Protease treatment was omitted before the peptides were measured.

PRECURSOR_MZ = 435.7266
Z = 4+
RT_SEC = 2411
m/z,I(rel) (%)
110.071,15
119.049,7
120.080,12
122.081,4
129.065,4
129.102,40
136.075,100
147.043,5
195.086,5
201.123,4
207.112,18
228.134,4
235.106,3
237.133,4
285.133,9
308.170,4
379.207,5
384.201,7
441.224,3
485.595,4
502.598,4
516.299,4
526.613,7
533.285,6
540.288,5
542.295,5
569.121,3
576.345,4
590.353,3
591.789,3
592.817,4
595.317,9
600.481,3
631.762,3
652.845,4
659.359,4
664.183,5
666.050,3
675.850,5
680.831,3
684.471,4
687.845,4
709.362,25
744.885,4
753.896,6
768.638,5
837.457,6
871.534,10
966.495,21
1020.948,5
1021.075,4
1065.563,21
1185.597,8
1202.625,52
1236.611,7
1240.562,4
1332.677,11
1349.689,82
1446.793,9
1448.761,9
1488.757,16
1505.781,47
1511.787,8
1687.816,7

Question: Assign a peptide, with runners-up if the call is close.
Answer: YAGVFHVEKNGRYSI
Probability correct: 99%

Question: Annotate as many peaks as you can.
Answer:
ion	m/z
immonium H	110.071
immonium F	120.080
int(AG)	129.065
immonium Y	136.075
y2-H2O	201.123
a2	207.112
int(AGV)	228.134
b2	235.106
int(HV)	237.133
int(FH)	285.133
int(VFH)	384.201
int(GVFH)	441.224
y13+++	502.598
y9++	533.285
y5	595.317
y6	709.362
y13-NH3++	744.885
y7	837.457
y8	966.495
y9	1065.563
y10-NH3	1185.597
y10	1202.625
y11	1349.689
y12	1448.761
y13-NH3	1488.757
y13	1505.781

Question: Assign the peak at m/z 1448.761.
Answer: The peak at m/z 1448.761 is the ion y12, which here means the last 12 residues (VFHVEKNGRYSI), charge 1+.

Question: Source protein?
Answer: CD44 antigen (CD44, Q29423), residues 30 to 44.

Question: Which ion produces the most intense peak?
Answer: The identity of the m/z 136.075 peak is immonium Y: the immonium ion of tyrosine.